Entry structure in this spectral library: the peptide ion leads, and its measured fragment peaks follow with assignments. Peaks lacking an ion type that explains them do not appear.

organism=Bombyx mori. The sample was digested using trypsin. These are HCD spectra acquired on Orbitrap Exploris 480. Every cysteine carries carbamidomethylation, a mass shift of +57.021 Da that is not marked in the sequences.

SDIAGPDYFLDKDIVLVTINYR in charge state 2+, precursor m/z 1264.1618
175.120 29 y1
203.067 8 b2
213.088 15 internal-PD
270.110 16 internal-GPD
316.151 41 b3
338.183 12 y2
341.145 16 internal-AGPD
376.149 14 internal-PDY
387.188 15 b4
416.217 9 a5
433.173 8 internal-GPDY
435.200 8 y3-NH3
444.210 12 b5
452.227 30 y3
523.220 9 internal-PDYF
565.311 17 y4
656.289 9 b7
666.360 100 y5
751.332 10 internal-PDYFLD
765.429 43 y6
791.360 9 a8
801.342 7 b8-H2O
819.352 13 b8
878.514 64 y7
936.519 23 y15 2+
948.412 7 b9-H2O
966.422 13 b9
977.583 47 y8
1042.566 34 y17 2+
1071.080 55 y18 2+
1090.667 44 y9
1106.597 36 y19 2+
1163.130 25 y20 2+
1163.632 39 y20 2+ M+1
1205.694 63 y10
1255.154 10 prec-H2O 2+
1255.650 19 prec-NH3 2+
1333.791 64 y11
1437.658 18 b13
1448.816 72 y12
1550.737 11 b14
1561.901 65 y13
1649.813 13 b15
1708.978 49 y14
1762.902 7 b16
1861.966 7 b17
1872.034 19 y15
1987.054 8 y16
2084.114 19 y17
2141.134 23 y18
Certainty: 0.99